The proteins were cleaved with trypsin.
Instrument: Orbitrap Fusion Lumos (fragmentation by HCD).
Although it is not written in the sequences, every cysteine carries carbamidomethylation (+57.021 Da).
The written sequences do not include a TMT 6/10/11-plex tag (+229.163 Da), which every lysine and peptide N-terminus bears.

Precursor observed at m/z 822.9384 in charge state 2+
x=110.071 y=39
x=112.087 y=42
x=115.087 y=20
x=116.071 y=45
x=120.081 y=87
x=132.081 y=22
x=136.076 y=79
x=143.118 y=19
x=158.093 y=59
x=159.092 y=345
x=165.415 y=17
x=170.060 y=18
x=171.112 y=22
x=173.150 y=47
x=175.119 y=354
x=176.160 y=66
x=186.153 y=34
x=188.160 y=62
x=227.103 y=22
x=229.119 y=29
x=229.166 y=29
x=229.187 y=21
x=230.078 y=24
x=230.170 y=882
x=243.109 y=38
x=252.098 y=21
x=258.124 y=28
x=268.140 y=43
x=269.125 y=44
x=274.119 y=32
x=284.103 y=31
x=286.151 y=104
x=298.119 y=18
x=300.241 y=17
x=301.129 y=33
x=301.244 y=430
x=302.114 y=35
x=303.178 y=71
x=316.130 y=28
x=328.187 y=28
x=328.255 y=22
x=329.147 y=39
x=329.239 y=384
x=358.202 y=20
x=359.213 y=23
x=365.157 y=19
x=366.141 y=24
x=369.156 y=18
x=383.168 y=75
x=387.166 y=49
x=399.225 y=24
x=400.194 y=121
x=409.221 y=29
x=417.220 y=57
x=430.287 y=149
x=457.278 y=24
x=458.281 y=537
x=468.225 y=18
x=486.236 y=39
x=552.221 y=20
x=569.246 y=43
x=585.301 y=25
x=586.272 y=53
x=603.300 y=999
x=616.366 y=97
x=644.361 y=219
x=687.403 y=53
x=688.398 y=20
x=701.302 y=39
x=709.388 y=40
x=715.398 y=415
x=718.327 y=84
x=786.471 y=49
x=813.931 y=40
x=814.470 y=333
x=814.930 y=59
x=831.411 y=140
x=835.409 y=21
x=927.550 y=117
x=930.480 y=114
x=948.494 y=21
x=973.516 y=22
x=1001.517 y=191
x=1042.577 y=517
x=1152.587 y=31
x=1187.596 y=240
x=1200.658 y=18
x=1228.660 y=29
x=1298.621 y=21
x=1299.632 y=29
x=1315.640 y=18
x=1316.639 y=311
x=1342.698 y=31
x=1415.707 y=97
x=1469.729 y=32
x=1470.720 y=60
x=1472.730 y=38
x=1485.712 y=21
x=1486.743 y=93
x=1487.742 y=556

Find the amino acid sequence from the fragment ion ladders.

The precursor at m/z 822.9384, charge 2+, has a neutral mass of 1643.862 Da.

y series, read from the C-terminus, beginning at water plus a proton (19.018):
y1 175.119: +156.101 = R
y2 303.178: +128.059 = Q
y3 417.220: +114.042 = N
y4 603.300: +186.080 = W
y5 718.327: +115.027 = D
y6 831.411: +113.084 = L/I
y7 930.480: +99.069 = V
y8 1001.517: +71.037 = A
y9 1187.596: +186.079 = W
y10 1316.639: +129.043 = E
Remaining mass between the last y ion and MH+: 328.23 = V with the terminal +229.16

With a proton (1.007) as the starting point, the b ladder from the N-terminus reads:
b1 329.239: +328.232 = V with the terminal +229.16
b2 458.281: +129.042 = E
b3 644.361: +186.080 = W
b4 715.398: +71.037 = A
b5 814.470: +99.072 = V
b6 927.550: +113.080 = L/I
b7 1042.577: +115.027 = D
b8 1228.660: +186.083 = W
b9 1342.698: +114.038 = N
Beyond the last b ion, up to the whole peptide (MH+, less water): 284.16 = possibly Q + R

Peptide match VEWAVLDWNQR; calc. mass 1643.862 Da. The ladders do not distinguish L from I.

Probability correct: 0.99
Assigned peaks:
- 603.300: y4
- 230.170: cleaved tag
- 458.281: b2
- 1042.577: b7
- 301.244: a1
- 715.398: b4
- 329.239: b1
- 175.119: y1
- 159.092: immonium W
- 814.470: b5
- 1316.639: y10
- 1187.596: y9
- 644.361: b3
- 1001.517: y8
- 430.287: a2
- 831.411: y6
- 400.194: y3-NH3
- 927.550: b6
- 930.480: y7
- 286.151: y2-NH3
- 616.366: a3
- 718.327: y5
- 303.178: y2
- 158.093: y1-NH3
- 417.220: y3
- 687.403: a4
- 586.272: y4-NH3
- 786.471: a5
- 387.166: int EWA
- 112.087: immonium R-NH3
- 813.931: parent-H2O++
- 486.236: int EWAV
- 701.302: y5-NH3
- 243.109: int NQ
- 302.114: int DW
- 301.129: int WN
- 274.119: int DW-CO
- 1342.698: b9
- 1299.632: y10-H2O 13C
- 229.119: int LD
- 1228.660: b8
- 258.124: int WA
- 316.130: int EW
- 328.187: int VLD
- 585.301: y9-H2O++
- 399.225: int AVLD
- 171.112: int AV
- 1298.621: y10-H2O
- 688.398: a4 13C
- 143.118: int AV-CO
- 1200.658: a8
- 369.156: int EWA-H2O
- 298.119: int EW-H2O